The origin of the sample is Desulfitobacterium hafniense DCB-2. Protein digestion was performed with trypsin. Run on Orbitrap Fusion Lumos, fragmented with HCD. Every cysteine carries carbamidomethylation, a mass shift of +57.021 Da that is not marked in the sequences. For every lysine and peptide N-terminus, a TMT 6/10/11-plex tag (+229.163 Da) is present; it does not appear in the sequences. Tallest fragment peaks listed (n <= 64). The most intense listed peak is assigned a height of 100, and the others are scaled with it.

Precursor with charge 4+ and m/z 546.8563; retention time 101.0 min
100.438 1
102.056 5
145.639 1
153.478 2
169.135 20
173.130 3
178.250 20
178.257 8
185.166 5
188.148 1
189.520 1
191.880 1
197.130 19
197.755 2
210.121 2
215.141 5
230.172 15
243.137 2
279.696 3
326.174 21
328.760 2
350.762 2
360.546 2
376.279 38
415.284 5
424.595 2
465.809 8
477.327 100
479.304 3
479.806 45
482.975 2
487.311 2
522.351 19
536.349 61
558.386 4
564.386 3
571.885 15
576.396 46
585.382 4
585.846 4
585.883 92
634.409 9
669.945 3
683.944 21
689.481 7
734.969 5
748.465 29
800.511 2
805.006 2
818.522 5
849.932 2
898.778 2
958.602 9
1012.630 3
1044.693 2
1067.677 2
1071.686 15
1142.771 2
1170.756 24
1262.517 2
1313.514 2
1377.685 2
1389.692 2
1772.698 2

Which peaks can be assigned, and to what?
y1: 376.279
y2: 477.327
y3: 576.396
y4: 689.481
y5: 818.522
b2^2: 350.762
b3^2: 415.284
b4: 958.602
b4^2: 479.806
b5: 1071.686
b5^2: 536.349
b6: 1170.756
b6^2: 585.883
b7^2: 634.409
b8^2: 683.944
b9^2: 748.465
b10^2: 805.006
y3-18: 558.386
y3-18^2: 279.696
y5-18: 800.511
internal-VP-28: 169.135
internal-VP: 197.130
internal-EI-28: 215.141
internal-EI: 243.137
internal-PVE: 326.174
internal-KE: 487.311
immonium E: 102.056
tag ion: 230.172

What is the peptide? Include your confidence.
LKEEIVPVEIVTK - high, 99%

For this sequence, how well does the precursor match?
Calculated m/z: 546.8510; error: +9.7 ppm.

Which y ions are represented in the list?
y1, y2, y3, y4 and y5.

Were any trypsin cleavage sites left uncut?
Yes: after K2 (1 in all).

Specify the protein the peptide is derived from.
Acetyl-CoA acetyltransferase (Dhaf_3545, B8FQA2), residues 195 to 207.